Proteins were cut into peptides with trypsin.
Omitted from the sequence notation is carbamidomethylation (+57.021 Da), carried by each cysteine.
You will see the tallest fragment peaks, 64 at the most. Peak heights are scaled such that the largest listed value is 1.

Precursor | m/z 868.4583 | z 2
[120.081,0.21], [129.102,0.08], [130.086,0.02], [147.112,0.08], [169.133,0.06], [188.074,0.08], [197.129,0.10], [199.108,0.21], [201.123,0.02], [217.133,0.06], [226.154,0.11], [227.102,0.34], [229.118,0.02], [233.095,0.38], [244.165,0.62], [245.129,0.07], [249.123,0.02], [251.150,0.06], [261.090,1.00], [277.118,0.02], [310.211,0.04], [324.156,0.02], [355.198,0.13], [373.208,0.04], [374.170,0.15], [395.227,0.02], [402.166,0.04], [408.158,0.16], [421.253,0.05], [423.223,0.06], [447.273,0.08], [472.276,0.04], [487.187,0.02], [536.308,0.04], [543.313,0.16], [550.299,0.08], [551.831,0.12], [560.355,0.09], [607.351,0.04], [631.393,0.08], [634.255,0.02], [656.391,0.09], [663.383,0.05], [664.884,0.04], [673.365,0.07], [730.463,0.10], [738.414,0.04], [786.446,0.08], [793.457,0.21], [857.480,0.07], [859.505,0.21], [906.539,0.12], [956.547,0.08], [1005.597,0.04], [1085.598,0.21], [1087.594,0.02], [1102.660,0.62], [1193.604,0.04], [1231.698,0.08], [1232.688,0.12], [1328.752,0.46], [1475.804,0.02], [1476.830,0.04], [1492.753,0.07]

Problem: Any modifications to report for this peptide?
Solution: Negative.

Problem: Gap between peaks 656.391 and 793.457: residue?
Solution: Here the gap is 137.066, a match for histidine (H) with its residue mass of 137.059.

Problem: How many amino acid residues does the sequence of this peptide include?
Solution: Number of residues: 15.

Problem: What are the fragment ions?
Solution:
147.11 → y1 +K
244.17 → y2 +P
373.21 → y3 +E
472.28 → y4 +V
543.31 → y5 +A
656.39 → y6 +I
793.46 → y7 +H
906.54 → y8 +I
1005.60 → y9 +V
1102.66 → y10 +P
551.83 → y10++
1231.70 → y11 +E
1328.75 → y12 +P
664.88 → y12++
1475.80 → y13 +F
738.41 → y13++
261.09 → b2 +ME
408.16 → b3 +F
634.26 → b5 +PE
1193.60 → b10
1492.75 → b13 +AVE
129.10 → y1-H2O
130.09 → y1-NH3
226.15 → y2-H2O
355.20 → y3-H2O
607.35 → y11-H2O++
233.10 → a2
169.13 → internal-PV-CO
197.13 → internal-PV
199.11 → internal-PE-CO
201.12 → internal-VE-CO
217.13 → internal-FP-CO
227.10 → internal-PE
229.12 → internal-VE
245.13 → internal-FP
249.12 → internal-EF-CO
251.15 → internal-IH
277.12 → internal-EF
310.21 → internal-PVI
324.16 → internal-PEP
374.17 → internal-EFP
421.25 → internal-HIAV
423.22 → internal-PEPV
447.27 → internal-PVIH
536.31 → internal-PEPVI
560.36 → internal-PVIHI
631.39 → internal-PVIHIA
673.37 → internal-PEPVIH
120.08 → F immonium

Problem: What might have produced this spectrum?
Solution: MEFPEPVIHIAVEPK
Posterior probability: 0.99

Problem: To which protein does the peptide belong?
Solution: Elongation factor G (fusA, P56002, Helicobacter pylori), residues 401 to 415.

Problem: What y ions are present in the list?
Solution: y1, y2, y3, y4, y5, y6, y7, y8, y9, y10, y11, y12 and y13.